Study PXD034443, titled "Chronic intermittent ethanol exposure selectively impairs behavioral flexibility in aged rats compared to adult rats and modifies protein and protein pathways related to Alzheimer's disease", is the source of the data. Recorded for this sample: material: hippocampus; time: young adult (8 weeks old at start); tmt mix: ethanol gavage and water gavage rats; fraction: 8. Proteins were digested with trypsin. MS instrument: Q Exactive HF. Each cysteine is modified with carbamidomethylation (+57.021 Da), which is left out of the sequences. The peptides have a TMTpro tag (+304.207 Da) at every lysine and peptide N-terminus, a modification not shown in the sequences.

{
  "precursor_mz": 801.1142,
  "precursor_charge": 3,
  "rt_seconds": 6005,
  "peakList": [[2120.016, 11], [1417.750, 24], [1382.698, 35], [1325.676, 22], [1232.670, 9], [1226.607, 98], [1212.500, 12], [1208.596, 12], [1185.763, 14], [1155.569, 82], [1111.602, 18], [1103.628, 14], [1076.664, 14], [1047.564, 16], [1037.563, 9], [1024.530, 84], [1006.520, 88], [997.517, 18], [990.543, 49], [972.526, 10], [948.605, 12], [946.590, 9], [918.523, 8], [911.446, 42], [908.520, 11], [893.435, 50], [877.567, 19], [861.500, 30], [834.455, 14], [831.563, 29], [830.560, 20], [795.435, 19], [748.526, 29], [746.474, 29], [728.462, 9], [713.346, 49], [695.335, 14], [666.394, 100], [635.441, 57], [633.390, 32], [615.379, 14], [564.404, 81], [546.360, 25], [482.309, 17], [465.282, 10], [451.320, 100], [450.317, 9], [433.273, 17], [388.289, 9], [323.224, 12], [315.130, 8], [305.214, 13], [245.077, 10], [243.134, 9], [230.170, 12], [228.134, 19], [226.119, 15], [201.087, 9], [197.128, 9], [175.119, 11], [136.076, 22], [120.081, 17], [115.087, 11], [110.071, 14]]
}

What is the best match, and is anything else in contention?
{"SM[Oxidation]SSPTIMAVGAAELALK": "99%"}

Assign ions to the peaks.
y1 (451.320), b9 (1226.607), b7-H2O (1006.520), b7 (1024.530), b8 (1155.569), y2 (564.404), y3 (635.441), b6-H2O (893.435), b4 (713.346), b6 (911.446), b11 (1382.698), y4 (748.526), b10 (1325.676), int AVG (228.134), y5 (877.567), parent-NH3 3+ (795.435), y8 (1076.664), y10-NH3 2+ (615.379), b4-H2O (695.335), cleaved tag (305.214), b9-H2O (1208.596), y6 (948.605), int AE (201.087), int EL (243.134)